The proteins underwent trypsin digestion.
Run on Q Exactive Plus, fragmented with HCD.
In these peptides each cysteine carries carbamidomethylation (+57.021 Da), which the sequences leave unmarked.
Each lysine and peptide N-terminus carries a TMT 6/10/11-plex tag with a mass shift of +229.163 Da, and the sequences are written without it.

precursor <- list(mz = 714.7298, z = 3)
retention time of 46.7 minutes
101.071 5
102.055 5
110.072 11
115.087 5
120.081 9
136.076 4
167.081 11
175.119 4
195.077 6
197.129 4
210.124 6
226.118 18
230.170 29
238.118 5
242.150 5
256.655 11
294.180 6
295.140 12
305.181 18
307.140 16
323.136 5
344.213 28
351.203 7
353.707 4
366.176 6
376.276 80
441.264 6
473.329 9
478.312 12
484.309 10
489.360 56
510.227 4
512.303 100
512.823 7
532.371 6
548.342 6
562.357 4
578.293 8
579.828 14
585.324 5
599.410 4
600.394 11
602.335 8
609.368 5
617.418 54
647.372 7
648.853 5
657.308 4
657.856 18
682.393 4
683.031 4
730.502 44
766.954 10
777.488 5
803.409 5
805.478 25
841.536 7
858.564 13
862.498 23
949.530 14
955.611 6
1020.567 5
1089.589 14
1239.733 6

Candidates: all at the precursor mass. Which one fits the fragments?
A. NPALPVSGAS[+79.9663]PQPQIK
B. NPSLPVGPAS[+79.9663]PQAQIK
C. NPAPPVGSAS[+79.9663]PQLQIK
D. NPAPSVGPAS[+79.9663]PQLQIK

Option: C; peptide: NPAPPVGSAS[+79.9663]PQLQIK.

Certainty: 99%
Peak assignments: 101.071 [immonium Q], 197.129 [int(PV)], 226.118 [int(PQ)], 230.170 [intact tag], 242.150 [int(QL)], 294.180 [int(PPV)], 344.213 [b1], 351.203 [int(PPVG)], 376.276 [y1], 441.264 [b2], 478.312 [y6^2], 484.309 [a3], 489.360 [y2], 512.303 [b3], 512.823 [y7-H3PO4^2], 548.342 [y8-H3PO4^2], 599.410 [y3-H2O], 600.394 [y3-NH3], 617.418 [y3], 730.502 [y4], 766.954 [y13-H3PO4^2], 777.488 [a6], 805.478 [b6], 841.536 [y5-NH3], 858.564 [y5], 862.498 [b7], 949.530 [b8], 955.611 [y6], 1020.567 [b9], 1089.589 [b10-H3PO4], 1239.733 [y10-H3PO4]